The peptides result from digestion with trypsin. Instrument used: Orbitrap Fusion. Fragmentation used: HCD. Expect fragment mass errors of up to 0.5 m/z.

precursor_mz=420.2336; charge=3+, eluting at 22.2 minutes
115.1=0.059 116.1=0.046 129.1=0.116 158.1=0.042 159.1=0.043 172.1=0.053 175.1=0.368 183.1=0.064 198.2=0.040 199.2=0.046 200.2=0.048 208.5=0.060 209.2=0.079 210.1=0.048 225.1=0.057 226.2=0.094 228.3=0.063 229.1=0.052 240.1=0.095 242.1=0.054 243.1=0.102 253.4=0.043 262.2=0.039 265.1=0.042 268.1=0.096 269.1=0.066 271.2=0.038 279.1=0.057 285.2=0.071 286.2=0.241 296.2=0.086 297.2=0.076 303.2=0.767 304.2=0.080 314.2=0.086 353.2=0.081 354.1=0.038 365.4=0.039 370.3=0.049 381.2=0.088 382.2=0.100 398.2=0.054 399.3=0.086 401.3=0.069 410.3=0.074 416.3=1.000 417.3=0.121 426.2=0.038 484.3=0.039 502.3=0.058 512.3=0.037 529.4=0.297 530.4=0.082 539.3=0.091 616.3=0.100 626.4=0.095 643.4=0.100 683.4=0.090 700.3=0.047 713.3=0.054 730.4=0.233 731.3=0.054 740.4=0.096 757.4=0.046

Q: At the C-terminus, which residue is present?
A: Residue: arginine (R).

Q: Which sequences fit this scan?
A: NKASTGGNLLQR - 0.98

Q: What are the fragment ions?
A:
416.3 → y3
303.2 → y2
175.1 → y1
529.4 → y4
286.2 → a3 or y2-NH3
730.4 → b8
417.3 → y3+i
243.1 → b2
616.3 → b7
643.4 → y5
740.4 → y7-NH3
626.4 → y5-NH3
226.2 → b2-NH3
683.4 → y6-NH3
314.2 → b3
399.3 → y3-NH3
296.2 → b3-H2O
530.4 → y4+i
285.2 → y2-H2O
401.3 → b4
502.3 → b5
225.1 → b2-H2O
731.3 → b8+i
398.2 → y3-H2O
700.3 → y6
757.4 → y7
512.3 → y4-NH3

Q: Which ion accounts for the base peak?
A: The peak at m/z 416.3 comes from y3, that is, the last 3 residues (LQR), charge 1+.

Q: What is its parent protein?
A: Xanthine dehydrogenase family protein subunit M (HKX05_16000, A0A7Y7QWK9, Sphingomonas sanguinis), residues 104 to 115; number of other genes with the same peptide: 4.